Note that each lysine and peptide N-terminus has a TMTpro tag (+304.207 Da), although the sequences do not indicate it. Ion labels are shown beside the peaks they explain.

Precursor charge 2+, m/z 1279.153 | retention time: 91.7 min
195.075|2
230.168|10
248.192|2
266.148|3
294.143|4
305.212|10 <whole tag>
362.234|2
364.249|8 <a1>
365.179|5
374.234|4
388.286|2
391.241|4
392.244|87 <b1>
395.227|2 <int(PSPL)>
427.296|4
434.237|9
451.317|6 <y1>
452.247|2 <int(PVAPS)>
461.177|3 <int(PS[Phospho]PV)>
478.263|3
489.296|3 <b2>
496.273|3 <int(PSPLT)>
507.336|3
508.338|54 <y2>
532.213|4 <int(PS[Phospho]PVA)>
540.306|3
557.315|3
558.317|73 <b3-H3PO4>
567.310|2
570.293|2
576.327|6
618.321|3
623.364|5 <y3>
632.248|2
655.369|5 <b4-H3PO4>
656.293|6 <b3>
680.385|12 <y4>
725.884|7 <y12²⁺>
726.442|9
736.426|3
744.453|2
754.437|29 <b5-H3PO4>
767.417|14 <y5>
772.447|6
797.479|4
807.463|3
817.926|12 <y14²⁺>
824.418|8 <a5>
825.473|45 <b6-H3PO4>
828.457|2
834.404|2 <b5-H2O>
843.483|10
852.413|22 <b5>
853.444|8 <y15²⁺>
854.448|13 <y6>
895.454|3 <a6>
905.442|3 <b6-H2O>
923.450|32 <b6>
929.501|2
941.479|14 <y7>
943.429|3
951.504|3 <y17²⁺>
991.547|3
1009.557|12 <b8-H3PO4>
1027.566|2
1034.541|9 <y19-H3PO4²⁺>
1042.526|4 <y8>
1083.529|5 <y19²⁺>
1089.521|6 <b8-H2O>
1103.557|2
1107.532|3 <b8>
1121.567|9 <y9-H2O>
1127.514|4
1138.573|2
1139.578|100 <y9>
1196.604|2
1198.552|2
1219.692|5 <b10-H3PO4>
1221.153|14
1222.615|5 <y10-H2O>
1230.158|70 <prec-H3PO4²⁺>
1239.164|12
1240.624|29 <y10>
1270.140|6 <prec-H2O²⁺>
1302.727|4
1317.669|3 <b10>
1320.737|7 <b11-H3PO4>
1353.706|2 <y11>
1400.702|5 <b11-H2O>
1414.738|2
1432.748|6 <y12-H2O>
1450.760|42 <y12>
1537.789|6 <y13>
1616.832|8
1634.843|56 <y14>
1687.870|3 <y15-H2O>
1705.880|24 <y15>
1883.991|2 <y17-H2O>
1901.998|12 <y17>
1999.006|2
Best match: SPS[Phospho]PVAPSPLTPTSSSGDGK (near certain)
Mods: phosphorylation on S3
Theoretical neutral mass: 2556.2970 Da
Share of listed intensity explained: 83%
Bonds covered: 18 of 19
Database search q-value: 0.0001
Neutral mass: 2556.291 Da
Residues whose order the peaks leave open: P4-V5

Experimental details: Digestion protease: trypsin. Fragmentation by HCD.